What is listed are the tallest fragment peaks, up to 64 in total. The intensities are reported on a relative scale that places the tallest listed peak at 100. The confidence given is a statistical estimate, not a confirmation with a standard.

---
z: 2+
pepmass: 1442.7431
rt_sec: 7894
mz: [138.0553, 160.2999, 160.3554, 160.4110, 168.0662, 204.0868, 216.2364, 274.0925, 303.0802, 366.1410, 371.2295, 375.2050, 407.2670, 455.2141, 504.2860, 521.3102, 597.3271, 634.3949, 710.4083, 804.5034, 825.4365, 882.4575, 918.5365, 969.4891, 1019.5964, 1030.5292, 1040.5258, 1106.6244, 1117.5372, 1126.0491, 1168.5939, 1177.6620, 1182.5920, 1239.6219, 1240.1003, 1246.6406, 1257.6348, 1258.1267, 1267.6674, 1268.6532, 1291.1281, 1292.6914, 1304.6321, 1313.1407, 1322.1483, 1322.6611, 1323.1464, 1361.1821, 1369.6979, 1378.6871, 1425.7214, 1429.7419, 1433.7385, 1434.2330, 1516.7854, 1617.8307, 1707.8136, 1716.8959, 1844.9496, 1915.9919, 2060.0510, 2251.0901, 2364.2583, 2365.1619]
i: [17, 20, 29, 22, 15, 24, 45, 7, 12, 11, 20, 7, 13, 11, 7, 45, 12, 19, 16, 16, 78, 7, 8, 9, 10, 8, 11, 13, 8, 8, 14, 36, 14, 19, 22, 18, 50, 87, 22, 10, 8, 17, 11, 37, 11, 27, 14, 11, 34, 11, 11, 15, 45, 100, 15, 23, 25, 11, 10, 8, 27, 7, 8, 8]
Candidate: KIEPELDGSAQVTSHDASTNGLINFIK (near certain)
Mods: none
Calculated monoisotopic mass: 2883.4614 Da
Bonds covered: 24 of 26
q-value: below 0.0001
From protein: Glucose-6-phosphate isomerase (GPI, P06744)
Protein positions: 524-550
Precursor neutral mass: 2883.472 Da
Residues whose order the peaks leave open: P4-E5, G21-L22
Matched peaks: y3 (407.2670), y4 (521.3102), y5 (634.3949), y7 (804.5034), y8 (918.5365), y9 (1019.5964), y10 (1106.6244), y11 (1177.6620), y12 (1292.6914), y13 (1429.7419), y14 (1516.7854), y15 (1617.8307), y16 (1716.8959), y17 (1844.9496), y18 (1915.9919), y20 (2060.0510), y20^2+ (1030.5292), y24^2+ (1257.6348), y25^2+ (1322.1483), y26^2+ (1378.6871), b3 (371.2295), b5 (597.3271), b6 (710.4083), b7 (825.4365), b8 (882.4575), b9 (969.4891), b10 (1040.5258), b11 (1168.5939), b12 (1267.6674), b16 (1707.8136), b22 (2251.0901), b22^2+ (1126.0491), b23^2+ (1182.5920), b24^2+ (1239.6219), b25^2+ (1313.1407), b26^2+ (1369.6979), y4-NH3 (504.2860), b22-NH3^2+ (1117.5372), b25-NH3^2+ (1304.6321), b26-NH3^2+ (1361.1821), p-H2O^2+ (1433.7385), p-NH3^2+ (1434.2330), internal INF (375.2050), internal PELD (455.2141), y24^2+ isotope (1258.1267), y25^2+ isotope (1322.6611)

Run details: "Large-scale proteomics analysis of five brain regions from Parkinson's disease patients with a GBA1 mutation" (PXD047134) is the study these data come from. The sample was prepared from Homo sapiens. Non-targeted proteomics of post-mortem brain tissue from Parkinson's disease patients with a GBA1 mutation, idiopathic Parkinson's disease patients and matched controls. The study asks how protein levels and pathways differ between these groups across five brain regions. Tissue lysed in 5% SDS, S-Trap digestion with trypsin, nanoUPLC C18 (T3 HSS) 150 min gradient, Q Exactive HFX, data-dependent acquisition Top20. Recorded for this sample: material: brain tissue; clinical group: idiopathic Parkinson's disease. The protein sample was treated with trypsin for digestion. Fragmentation was carried out by HCD.